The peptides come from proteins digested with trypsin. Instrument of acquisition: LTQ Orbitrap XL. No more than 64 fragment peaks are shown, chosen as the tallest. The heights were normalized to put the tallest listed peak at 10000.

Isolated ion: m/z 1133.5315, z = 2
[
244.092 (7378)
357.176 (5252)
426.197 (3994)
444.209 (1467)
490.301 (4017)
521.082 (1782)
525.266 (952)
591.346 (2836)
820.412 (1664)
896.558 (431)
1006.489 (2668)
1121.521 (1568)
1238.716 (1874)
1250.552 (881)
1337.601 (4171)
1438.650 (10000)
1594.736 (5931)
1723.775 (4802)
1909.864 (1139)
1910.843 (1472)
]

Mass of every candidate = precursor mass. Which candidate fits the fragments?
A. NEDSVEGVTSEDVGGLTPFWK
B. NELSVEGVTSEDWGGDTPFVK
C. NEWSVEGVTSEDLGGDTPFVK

Choose B, NELSVEGVTSEDWGGDTPFVK. In terms of matched b and y ions, the counts are 1 for A, 14 for B and 4 for C.

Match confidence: confident, 99%
Assignments: 244.092: b2+ | 357.176: b3+ | 426.197: b4-H2O+ | 444.209: b4+ | 490.301: y4+ | 525.266: b5-H2O+ | 591.346: y5+ | 820.412: y8+ | 1006.489: y9+ | 1121.521: y10+ | 1250.552: y11+ | 1337.601: y12+ | 1438.650: y13+ | 1594.736: y15+ | 1723.775: y16+ | 1909.864: y18+